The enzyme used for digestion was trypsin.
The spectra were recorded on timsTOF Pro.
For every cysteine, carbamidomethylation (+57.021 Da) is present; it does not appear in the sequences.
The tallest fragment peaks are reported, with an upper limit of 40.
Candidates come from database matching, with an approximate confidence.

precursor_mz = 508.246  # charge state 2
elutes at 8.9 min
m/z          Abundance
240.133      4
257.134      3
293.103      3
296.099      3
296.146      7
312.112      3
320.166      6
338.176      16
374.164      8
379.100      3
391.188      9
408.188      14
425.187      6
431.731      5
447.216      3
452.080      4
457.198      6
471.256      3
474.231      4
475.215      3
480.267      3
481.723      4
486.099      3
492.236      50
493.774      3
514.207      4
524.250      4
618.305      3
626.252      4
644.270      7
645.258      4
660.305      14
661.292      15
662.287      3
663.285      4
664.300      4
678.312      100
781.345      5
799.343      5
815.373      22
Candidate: SLHWTSER
Chance of being right: 99%
Molecular formula: C44H66N14O14
Backbone bonds with an ion: 4 of 7
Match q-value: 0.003
Neutral mass: 1014.477 Da
Matched peaks: b3-H2O = 320.166, b3 = 338.176, y3-NH3 = 374.164, y3 = 391.188, y6^2 = 408.188, internal HWT = 425.187, y4 = 492.236, b4 = 524.250, y5-H2O = 660.305, y5-NH3 = 661.292, y5 = 678.312, y6 = 815.373